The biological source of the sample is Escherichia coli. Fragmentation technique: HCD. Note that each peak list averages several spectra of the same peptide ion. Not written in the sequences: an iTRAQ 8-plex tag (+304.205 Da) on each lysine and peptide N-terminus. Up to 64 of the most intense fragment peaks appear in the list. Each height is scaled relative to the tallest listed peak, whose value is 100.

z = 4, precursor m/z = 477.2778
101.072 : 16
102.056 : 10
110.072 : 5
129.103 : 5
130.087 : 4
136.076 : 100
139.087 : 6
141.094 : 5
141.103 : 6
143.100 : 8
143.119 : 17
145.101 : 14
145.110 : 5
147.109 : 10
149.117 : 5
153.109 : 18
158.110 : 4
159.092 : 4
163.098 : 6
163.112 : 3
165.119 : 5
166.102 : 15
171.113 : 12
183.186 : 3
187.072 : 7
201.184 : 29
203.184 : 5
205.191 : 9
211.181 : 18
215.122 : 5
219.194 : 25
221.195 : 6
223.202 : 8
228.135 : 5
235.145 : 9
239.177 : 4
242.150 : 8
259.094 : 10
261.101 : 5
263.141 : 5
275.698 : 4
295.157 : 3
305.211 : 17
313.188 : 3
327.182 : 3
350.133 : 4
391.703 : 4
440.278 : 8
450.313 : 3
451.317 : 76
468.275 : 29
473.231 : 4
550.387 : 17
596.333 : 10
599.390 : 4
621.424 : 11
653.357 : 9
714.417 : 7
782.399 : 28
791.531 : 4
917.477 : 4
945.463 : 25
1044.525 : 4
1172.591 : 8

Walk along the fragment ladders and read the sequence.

The 4+ precursor ion, m/z 477.2778, has neutral mass 1905.082 Da.

y series, read from the C-terminus, beginning at water plus a proton (19.018):
y1 451.317: +432.299 = K(+304.21)
y2 550.387: +99.070 = V
y3 621.424: +71.037 = A
y5 791.531: +170.107 = possibly A + V, or G + L/I
From the last y ion to the intact peptide (MH+): 1114.56 = a gap that this step does not resolve

The b ladder begins at 1.007 (a proton) and is read from the N-terminus:
b1 468.275: +467.268 = Y with the terminal +304.21
b2 596.333: +128.058 = Q
b3 653.357: +57.024 = G
b4 782.399: +129.042 = E
b5 945.463: +163.064 = Y
b6 1044.525: +99.062 = V
b ion 1172.591: +128.066 = possibly Q, or A + G

Given the precursor mass, the b ion at 1044.525 and the y ion at 791.531 break bonds that are 71.04 apart: A
Given the precursor mass, the b ion at 1172.591 and the y ion at 791.531 break bonds that are 57.03 apart: G
Given the precursor mass, the b ion at 1172.591 and the y ion at 621.424 break bonds that are 113.08 apart: L/I

The peptide YQGEYVAGLAVK is the match, with a theoretical mass of 1905.082 Da. Caveat: nothing in these steps tells L from I.

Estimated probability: 99%
Annotation:
  101.072 immonium Q
  102.056 immonium E
  136.076 immonium Y
  143.119 VA-CO internal
  171.113 VA internal
  187.072 GE internal
  228.135 VAG internal
  235.145 YV-CO internal
  242.150 AGL internal
  263.141 YV internal
  275.698 y2^2+
  305.211 intact tag
  313.188 AGLA internal
  350.133 GEY internal
  440.278 a1
  451.317 y1
  468.275 b1
  550.387 y2
  596.333 b2
  621.424 y3
  653.357 b3
  782.399 b4
  791.531 y5
  917.477 a5
  945.463 b5
  1044.525 b6
  1172.591 b8